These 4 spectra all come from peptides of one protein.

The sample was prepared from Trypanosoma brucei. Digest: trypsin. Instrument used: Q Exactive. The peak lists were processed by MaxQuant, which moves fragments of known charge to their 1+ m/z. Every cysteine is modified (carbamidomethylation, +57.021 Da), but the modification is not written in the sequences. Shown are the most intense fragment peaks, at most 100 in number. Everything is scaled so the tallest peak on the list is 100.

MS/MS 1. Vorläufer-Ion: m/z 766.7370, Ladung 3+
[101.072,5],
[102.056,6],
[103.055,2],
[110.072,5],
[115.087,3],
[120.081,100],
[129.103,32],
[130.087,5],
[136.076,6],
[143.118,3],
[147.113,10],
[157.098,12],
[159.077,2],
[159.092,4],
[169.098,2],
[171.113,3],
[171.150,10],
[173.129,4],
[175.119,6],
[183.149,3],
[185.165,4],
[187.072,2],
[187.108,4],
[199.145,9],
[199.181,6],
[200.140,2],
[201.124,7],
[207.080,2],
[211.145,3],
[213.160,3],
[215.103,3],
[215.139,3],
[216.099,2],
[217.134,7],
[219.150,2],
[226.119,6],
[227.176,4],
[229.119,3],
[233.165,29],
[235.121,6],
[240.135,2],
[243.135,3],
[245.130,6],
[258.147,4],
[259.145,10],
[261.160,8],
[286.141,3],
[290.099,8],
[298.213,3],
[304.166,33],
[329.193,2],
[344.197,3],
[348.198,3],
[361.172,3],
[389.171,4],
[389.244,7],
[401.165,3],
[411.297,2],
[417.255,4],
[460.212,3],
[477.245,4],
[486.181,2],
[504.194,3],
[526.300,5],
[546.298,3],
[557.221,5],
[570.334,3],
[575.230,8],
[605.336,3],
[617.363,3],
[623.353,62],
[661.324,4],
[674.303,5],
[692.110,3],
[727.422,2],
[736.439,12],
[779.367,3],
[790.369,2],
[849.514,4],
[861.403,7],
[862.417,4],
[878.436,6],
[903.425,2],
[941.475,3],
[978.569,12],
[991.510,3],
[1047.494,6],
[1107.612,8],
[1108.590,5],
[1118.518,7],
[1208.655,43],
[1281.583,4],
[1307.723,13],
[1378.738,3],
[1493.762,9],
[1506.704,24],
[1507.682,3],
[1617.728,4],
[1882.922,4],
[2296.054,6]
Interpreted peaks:
  147.113 y1
  389.244 y3
  526.300 y4
  623.353 y5
  736.439 y6
  849.514 y7
  978.569 y8
  1107.612 y9
  1208.655 y10
  1307.723 y11
  1378.738 y12
  1493.762 y13
  941.475 y17(2+)
  157.098 b2
  304.166 b3
  417.255 b4
  130.087 y1-17
  258.147 y2-18
  605.336 y5-18
  129.103 a2
  143.118 internal AV-28
  159.077 internal DA-28
  171.113 internal AV
  173.129 internal IS-28
  183.149 internal LP-28
  187.072 internal DA
  187.108 internal DV-28
  199.181 internal LL-28
  201.124 internal IS
  211.145 internal LP
  215.103 internal DV
  215.139 internal EL-28
  227.176 internal LL
  233.165 internal FI-28
  235.121 internal PH
  243.135 internal EL
  261.160 internal FI
  286.141 internal VDA
  290.099 internal SSD
  401.165 internal DVDA
  477.245 internal PHLE
  102.056 Imm-E
  110.072 Imm-H
  120.081 Imm-F
ID: GVFISSDVDAVTEELLPHLEK
Probability correct: 99%
Alternatives: nothing close

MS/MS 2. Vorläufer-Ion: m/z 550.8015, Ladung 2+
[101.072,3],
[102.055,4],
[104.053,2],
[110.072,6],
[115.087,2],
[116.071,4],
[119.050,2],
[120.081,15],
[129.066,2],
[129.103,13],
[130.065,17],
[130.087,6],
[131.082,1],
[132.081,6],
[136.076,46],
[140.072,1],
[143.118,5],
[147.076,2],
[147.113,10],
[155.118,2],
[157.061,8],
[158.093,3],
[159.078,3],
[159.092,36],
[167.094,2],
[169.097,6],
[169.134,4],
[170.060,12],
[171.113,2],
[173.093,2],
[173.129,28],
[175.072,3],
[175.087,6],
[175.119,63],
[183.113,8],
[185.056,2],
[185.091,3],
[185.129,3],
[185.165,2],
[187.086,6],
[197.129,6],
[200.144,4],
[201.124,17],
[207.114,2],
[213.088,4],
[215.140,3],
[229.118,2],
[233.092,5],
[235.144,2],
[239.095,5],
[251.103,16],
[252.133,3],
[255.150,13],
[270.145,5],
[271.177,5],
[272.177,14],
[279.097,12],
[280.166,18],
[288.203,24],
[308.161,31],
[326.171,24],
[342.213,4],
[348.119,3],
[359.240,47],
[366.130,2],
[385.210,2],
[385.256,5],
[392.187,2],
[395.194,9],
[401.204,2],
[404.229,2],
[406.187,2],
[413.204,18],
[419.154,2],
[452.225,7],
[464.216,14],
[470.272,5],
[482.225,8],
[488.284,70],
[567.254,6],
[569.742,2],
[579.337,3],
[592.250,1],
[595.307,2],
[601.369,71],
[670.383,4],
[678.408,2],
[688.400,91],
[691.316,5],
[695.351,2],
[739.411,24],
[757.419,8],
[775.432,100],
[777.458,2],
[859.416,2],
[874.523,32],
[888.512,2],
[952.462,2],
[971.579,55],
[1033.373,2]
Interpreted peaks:
  175.119 y1
  288.203 y2
  359.240 y3
  488.284 y4
  601.369 y5
  688.400 y6
  775.432 y7
  888.512 y8
  213.088 b2
  326.171 b3
  413.204 b4
  158.093 y1-17
  271.177 y2-17
  342.213 y3-17
  470.272 y4-18
  670.383 y6-18
  757.419 y7-18
  308.161 b3-18
  395.194 b4-18
  482.225 b5-18
  595.307 b6-18
  185.091 a2
  385.210 a4
  147.076 internal SS-28
  157.061 internal SS-18
  173.129 internal LS-28
  175.072 internal SS
  183.113 internal LS-18
  185.129 internal AI
  197.129 internal TL-18
  201.124 internal LS
  215.140 internal TL
  401.204 internal SLEA
  101.072 Imm-Q
  102.055 Imm-E
ID: (pyro)-QTLSSLEAIR
Probability correct: 99%
Alternatives: nothing close

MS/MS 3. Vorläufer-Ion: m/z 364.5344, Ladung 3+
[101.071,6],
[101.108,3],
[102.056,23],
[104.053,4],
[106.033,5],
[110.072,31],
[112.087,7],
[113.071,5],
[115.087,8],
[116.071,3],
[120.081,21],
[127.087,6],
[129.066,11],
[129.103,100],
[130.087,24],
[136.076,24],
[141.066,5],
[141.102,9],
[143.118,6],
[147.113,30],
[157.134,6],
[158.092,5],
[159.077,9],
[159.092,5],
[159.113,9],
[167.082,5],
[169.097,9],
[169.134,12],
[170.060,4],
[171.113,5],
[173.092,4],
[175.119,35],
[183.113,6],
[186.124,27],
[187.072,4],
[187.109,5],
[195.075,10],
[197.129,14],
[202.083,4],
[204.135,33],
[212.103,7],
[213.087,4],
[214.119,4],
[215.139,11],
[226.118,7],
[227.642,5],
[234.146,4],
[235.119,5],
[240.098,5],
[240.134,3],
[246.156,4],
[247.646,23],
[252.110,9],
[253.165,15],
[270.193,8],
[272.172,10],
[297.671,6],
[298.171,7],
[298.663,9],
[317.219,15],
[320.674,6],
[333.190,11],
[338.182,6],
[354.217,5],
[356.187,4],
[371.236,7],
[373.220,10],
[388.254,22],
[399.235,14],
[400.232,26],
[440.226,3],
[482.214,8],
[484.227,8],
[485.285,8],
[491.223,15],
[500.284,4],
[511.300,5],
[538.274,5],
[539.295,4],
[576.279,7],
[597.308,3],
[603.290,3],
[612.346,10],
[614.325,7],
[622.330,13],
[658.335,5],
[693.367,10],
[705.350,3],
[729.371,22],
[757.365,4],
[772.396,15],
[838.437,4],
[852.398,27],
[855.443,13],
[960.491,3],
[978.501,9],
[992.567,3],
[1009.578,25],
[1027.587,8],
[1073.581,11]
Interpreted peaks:
  147.113 y1
  204.135 y2
  317.219 y3
  159.113 y3(2+)
  388.254 y4
  693.367 y7
  978.501 y9
  270.193 b2
  399.235 b3
  603.290 b5
  129.103 y1-18
  130.087 y1-17
  186.124 y2-18
  187.109 y2-17
  338.182 y7-18(2+)
  960.491 y9-18
  253.165 b2-17
  127.087 b2-17(2+)
  539.295 b5-64
  757.365 b7-18
  101.108 Imm-K
  102.056 Imm-E
  104.053 Imm-M
  112.087 Imm-R-17
ID: LREM(ox)GTALGK
Probability correct: 99%
Alternatives: nothing close

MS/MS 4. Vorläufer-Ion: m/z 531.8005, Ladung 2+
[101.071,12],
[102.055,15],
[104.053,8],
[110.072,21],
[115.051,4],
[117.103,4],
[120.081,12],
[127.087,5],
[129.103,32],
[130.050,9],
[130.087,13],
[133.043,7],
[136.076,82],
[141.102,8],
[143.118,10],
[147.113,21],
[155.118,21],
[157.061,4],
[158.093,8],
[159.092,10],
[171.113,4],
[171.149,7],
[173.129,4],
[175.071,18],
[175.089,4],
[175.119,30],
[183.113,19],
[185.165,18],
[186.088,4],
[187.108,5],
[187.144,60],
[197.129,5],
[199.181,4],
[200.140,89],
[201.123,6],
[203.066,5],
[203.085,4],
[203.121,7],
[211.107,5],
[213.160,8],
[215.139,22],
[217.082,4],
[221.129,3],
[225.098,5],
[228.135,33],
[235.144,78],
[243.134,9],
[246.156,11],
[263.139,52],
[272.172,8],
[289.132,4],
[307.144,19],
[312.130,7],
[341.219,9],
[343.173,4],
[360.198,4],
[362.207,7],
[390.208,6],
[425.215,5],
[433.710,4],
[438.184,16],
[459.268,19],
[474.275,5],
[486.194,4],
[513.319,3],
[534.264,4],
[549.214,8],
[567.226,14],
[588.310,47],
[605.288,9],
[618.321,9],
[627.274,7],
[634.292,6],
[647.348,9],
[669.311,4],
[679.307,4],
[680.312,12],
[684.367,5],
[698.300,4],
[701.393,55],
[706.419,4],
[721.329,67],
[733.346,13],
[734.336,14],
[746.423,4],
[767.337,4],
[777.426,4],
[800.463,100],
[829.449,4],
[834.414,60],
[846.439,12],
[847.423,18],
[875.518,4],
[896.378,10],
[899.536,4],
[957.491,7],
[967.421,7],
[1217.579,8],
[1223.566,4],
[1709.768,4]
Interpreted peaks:
  175.119 y1
  246.156 y2
  360.198 y3
  459.268 y4
  588.310 y5
  701.393 y6
  800.463 y7
  899.536 y8
  263.139 b2
  362.207 b3
  158.093 y1-17
  343.173 y3-17
  684.367 y6-17
  235.144 a2
  102.055 Imm-E
  136.076 Imm-Y
ID: YVVIEVNAR
Probability correct: 99%
Alternatives: nothing close

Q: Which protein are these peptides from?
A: Carbamoyl phosphate synthase arginine-specific large chain (Tb05.6E7.720, Q57U86).